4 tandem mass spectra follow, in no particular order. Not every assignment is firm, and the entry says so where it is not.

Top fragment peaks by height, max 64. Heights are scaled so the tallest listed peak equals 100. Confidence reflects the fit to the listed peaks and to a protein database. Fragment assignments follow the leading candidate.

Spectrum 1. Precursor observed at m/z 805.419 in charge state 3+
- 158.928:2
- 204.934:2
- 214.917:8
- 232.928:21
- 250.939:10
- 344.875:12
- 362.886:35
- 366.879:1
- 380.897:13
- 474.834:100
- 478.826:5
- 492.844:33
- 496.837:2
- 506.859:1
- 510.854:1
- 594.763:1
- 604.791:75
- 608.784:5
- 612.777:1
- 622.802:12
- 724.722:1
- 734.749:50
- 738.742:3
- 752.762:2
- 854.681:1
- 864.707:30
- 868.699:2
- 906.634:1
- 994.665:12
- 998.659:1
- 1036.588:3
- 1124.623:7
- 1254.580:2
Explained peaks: none made
Peptide candidates: no reliable match
Neutral mass: 2413.235 Da

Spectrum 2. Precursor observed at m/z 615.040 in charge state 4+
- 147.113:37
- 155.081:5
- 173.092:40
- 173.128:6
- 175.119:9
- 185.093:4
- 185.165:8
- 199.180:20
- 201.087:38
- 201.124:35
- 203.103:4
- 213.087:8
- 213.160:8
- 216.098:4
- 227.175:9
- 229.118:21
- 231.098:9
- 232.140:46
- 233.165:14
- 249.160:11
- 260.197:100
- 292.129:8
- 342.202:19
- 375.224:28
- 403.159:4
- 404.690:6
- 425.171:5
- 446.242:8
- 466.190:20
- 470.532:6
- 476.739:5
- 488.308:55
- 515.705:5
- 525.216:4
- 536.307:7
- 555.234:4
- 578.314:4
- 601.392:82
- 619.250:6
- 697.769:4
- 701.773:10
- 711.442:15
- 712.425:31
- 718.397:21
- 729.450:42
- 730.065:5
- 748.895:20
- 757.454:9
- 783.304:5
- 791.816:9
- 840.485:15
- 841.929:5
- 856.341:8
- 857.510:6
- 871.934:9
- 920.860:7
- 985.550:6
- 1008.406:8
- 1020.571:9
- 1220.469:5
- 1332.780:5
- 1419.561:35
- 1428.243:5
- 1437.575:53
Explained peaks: none made
Peptide candidates: none found
Neutral mass: 2456.131 Da

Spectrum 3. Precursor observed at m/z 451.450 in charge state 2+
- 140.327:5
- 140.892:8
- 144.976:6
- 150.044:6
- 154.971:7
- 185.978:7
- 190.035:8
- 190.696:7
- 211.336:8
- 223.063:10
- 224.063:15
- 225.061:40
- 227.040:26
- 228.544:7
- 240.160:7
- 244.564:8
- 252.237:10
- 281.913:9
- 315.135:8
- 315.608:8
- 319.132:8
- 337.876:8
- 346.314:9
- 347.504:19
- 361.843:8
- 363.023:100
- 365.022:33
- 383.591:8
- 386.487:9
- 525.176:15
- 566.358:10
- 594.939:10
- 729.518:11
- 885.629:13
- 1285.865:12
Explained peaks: none made
Peptide candidates: no confident match
Neutral mass: 900.885 Da

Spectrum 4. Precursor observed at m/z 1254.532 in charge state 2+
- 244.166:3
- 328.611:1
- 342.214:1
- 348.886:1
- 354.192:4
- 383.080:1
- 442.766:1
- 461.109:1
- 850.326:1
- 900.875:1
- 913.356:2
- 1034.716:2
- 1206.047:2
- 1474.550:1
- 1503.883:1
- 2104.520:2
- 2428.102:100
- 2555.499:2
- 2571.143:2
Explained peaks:
* 244.166 = y2 +PK
Peptide candidates:
- NDGPHSAKSYPNSSNDDSEDFPK [low]
Neutral mass: 2507.049 Da

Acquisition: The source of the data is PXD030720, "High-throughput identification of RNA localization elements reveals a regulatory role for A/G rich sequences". The sample was taken from Mus musculus. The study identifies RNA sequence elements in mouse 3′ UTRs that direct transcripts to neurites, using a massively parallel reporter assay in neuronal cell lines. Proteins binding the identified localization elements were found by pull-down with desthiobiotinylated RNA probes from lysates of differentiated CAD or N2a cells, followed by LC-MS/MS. Digestion of the proteins employed trypsin. Source instrument: Q Exactive HF. Peaks come from MaxQuant's processed lists, in which most multiply charged fragments are given as 1+.